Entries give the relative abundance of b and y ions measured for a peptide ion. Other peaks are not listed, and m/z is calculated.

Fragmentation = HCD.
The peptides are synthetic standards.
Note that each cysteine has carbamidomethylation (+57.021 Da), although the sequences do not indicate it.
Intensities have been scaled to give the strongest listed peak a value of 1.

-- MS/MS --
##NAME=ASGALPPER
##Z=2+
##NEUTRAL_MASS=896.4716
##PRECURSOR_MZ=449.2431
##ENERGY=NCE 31
• 159.076 → 0.057 [b2]
• 175.119 → 0.069 [y1]
• 216.098 → 0.126 [b3]
• 249.637 → 0.121 [y4^2]
• 287.135 → 0.155 [b4]
• 304.162 → 0.005 [y2]
• 306.179 → 0.011 [y5^2]
• 400.219 → 0.030 [b5]
• 401.214 → 0.065 [y3]
• 497.272 → 0.002 [b6]
• 498.267 → 1.000 [y4]
• 594.325 → 0.008 [b7]
• 611.351 → 0.188 [y5]
• 682.388 → 0.048 [y6]
• 739.410 → 0.235 [y7]
• 826.442 → 0.026 [y8]

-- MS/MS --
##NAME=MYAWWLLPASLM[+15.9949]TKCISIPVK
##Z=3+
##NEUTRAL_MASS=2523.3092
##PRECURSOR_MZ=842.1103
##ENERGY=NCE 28
• 147.113 → 0.054 [y1]
• 295.111 → 0.361 [b2]
• 343.234 → 0.354 [y3]
• 366.148 → 0.514 [b3]
• 552.228 → 0.174 [b4]
• 738.307 → 0.071 [b5]
• 780.928 → 1.000 [y14^2]
• 837.470 → 0.524 [y15^2]
• 851.391 → 0.057 [b6]
• 894.012 → 0.508 [y16^2]
• 964.475 → 0.048 [b7]
• 987.052 → 0.556 [y17^2]
• 1080.091 → 0.212 [y18^2]
• 1115.610 → 0.185 [y19^2]
• 1560.849 → 0.110 [y14]

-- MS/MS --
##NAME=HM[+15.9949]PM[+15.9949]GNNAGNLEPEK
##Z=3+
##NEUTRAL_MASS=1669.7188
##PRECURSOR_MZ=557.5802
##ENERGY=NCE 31
• 147.113 → 0.131 [y1]
• 187.108 → 0.016 [y3^2]
• 265.099 → 0.056 [b4^2]
• 276.155 → 0.021 [y2]
• 285.102 → 0.229 [b2]
• 350.631 → 0.055 [b6^2]
• 373.208 → 0.976 [y3]
• 382.154 → 0.017 [b3]
• 407.652 → 0.429 [b7^2]
• 443.171 → 0.496 [b8^2]
• 502.251 → 0.133 [y4]
• 529.190 → 0.197 [b4]
• 585.245 → 0.057 [b11^2]
• 586.211 → 0.055 [b5]
• 615.335 → 0.200 [y5]
• 700.254 → 0.138 [b6]
• 786.399 → 1.000 [y7]
• 814.297 → 0.215 [b7]
• 857.436 → 0.184 [y8]
• 942.356 → 0.021 [b9]
• 971.479 → 0.071 [y9]
• 1056.399 → 0.023 [b10]

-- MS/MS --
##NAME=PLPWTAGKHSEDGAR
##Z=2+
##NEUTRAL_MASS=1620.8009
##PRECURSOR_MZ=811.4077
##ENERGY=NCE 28
• 175.119 → 0.026 [y1]
• 211.144 → 0.037 [b2]
• 303.178 → 0.066 [y3]
• 494.276 → 0.015 [b4]
• 564.773 → 0.020 [y11^2]
• 634.279 → 0.018 [y6]
• 657.813 → 0.017 [y12^2]
• 706.339 → 1.000 [y13^2]
• 762.881 → 0.080 [y14^2]
• 771.338 → 0.065 [y7]
• 851.477 → 0.022 [b8]
• 899.433 → 0.021 [y8]
• 956.454 → 0.058 [y9]
• 1027.492 → 0.045 [y10]
• 1128.539 → 0.058 [y11]
• 1314.619 → 0.018 [y12]
• 1319.638 → 0.032 [b12]
• 1411.671 → 0.068 [y13]

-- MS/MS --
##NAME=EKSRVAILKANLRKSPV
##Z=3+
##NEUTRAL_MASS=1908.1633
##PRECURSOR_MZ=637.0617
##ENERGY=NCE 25
• 215.139 → 1.000 [y2]
• 506.817 → 0.430 [y9^2]
• 513.327 → 0.279 [b9^2]
• 548.846 → 0.432 [b10^2]
• 563.359 → 0.149 [y10^2]
• 784.468 → 0.268 [b7]
• 804.507 → 0.440 [b14^2]
• 813.494 → 0.287 [y7]
• 848.023 → 0.608 [b15^2]
• 884.531 → 0.592 [y8]
• 897.552 → 0.438 [b8]
• 1025.647 → 0.205 [b9]

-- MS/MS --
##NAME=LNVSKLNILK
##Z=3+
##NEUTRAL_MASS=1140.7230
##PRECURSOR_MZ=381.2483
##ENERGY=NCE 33
• 147.113 → 0.841 [y1]
• 228.134 → 1.000 [b2]
• 244.166 → 0.004 [y4^2]
• 260.197 → 0.594 [y2]
• 327.203 → 0.029 [b3]
• 364.755 → 0.156 [y6^2]
• 373.281 → 0.172 [y3]
• 408.271 → 0.450 [y7^2]
• 414.235 → 0.009 [b4]
• 457.805 → 0.107 [y8^2]
• 487.324 → 0.387 [y4]
• 498.316 → 0.044 [b9^2]
• 514.827 → 0.055 [y9^2]
• 542.330 → 0.116 [b5]
• 600.408 → 0.695 [y5]
• 655.414 → 0.083 [b6]
• 728.503 → 0.203 [y6]
• 769.457 → 0.078 [b7]
• 815.535 → 0.636 [y7]
• 882.541 → 0.009 [b8]
• 914.603 → 0.019 [y8]

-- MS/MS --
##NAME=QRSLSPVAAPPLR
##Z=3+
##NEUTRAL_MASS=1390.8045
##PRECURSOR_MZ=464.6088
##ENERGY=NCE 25
• 175.119 → 0.016 [y1]
• 241.658 → 0.458 [y4^2]
• 277.176 → 0.022 [y5^2]
• 286.661 → 0.021 [b5^2]
• 335.188 → 0.556 [b6^2]
• 384.722 → 0.221 [b7^2]
• 385.256 → 0.090 [y3]
• 410.756 → 0.085 [y8^2]
• 420.240 → 0.360 [b8^2]
• 455.759 → 0.101 [b9^2]
• 482.309 → 1.000 [y4]
• 485.283 → 0.039 [b4]
• 553.346 → 0.352 [y5]
• 572.315 → 0.541 [b5]
• 624.383 → 0.940 [y6]
• 723.451 → 0.085 [y7]
• 768.436 → 0.251 [b7]
• 820.504 → 0.016 [y8]
• 839.473 → 0.149 [b8]
• 910.510 → 0.102 [b9]

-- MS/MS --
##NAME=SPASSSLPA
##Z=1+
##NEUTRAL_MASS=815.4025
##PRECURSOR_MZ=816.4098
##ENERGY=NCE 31
• 185.092 → 0.262 [b2]
• 187.108 → 0.766 [y2]
• 256.129 → 1.000 [b3]
• 300.192 → 0.137 [y3]
• 343.161 → 0.876 [b4]
• 430.193 → 0.334 [b5]
• 517.225 → 0.531 [b6]
• 630.309 → 0.533 [b7]

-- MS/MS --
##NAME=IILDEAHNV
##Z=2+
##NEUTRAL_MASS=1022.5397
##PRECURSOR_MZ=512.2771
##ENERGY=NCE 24
• 118.086 → 0.002 [y1]
• 227.175 → 0.491 [b2]
• 232.129 → 0.009 [y2]
• 340.259 → 0.043 [b3]
• 369.188 → 0.029 [y3]
• 399.193 → 0.053 [y7^2]
• 440.225 → 0.032 [y4]
• 453.738 → 0.011 [b8^2]
• 455.286 → 0.014 [b4]
• 455.735 → 0.033 [y8^2]
• 569.268 → 0.049 [y5]
• 584.329 → 0.006 [b5]
• 655.366 → 0.003 [b6]
• 684.295 → 0.206 [y6]
• 792.425 → 0.006 [b7]
• 797.379 → 1.000 [y7]
• 906.468 → 0.005 [b8]
• 910.463 → 0.084 [y8]

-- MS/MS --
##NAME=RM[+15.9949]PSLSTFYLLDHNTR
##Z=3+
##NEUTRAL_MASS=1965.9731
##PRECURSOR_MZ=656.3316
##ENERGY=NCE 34
• 175.119 → 0.167 [y1]
• 244.618 → 0.045 [b4^2]
• 264.138 → 0.167 [y4^2]
• 276.167 → 0.072 [y2]
• 321.651 → 0.098 [y5^2]
• 344.676 → 0.030 [b6^2]
• 378.193 → 0.173 [y6^2]
• 390.210 → 0.186 [y3]
• 395.200 → 0.014 [b7^2]
• 434.735 → 0.151 [y7^2]
• 468.734 → 0.036 [b8^2]
• 488.229 → 0.065 [b4]
• 516.267 → 0.097 [y8^2]
• 527.268 → 1.000 [y4]
• 550.266 → 0.047 [b9^2]
• 589.801 → 0.034 [y9^2]
• 601.313 → 0.159 [b5]
• 640.325 → 0.013 [y10^2]
• 642.295 → 0.779 [y5]
• 688.345 → 0.117 [b6]
• 755.379 → 0.906 [y6]
• 789.392 → 0.450 [b7]
• 789.393 → 0.450 [b13^2]
• 832.426 → 0.023 [y14^2]
• 868.464 → 0.646 [y7]
• 936.461 → 0.503 [b8]
• 1031.527 → 0.369 [y8]
• 1099.524 → 0.211 [b9]
• 1178.595 → 0.084 [y9]
• 1212.608 → 0.059 [b10]
• 1279.643 → 0.028 [y10]
• 1366.675 → 0.021 [y11]
• 1440.719 → 0.015 [b12]

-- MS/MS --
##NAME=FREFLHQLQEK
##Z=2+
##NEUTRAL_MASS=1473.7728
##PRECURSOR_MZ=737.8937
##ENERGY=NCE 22
• 147.113 → 0.056 [y1]
• 276.155 → 0.174 [y2]
• 404.214 → 0.145 [y3]
• 517.298 → 0.172 [y4]
• 536.290 → 0.103 [b8^2]
• 586.309 → 0.083 [y9^2]
• 600.320 → 0.367 [b9^2]
• 645.357 → 0.135 [y5]
• 664.841 → 1.000 [b10^2]
• 693.372 → 0.218 [b5]
• 782.416 → 0.096 [y6]
• 830.431 → 0.276 [b6]
• 958.489 → 0.205 [b7]
• 1071.573 → 0.214 [b8]
• 1171.611 → 0.065 [y9]
• 1199.632 → 0.135 [b9]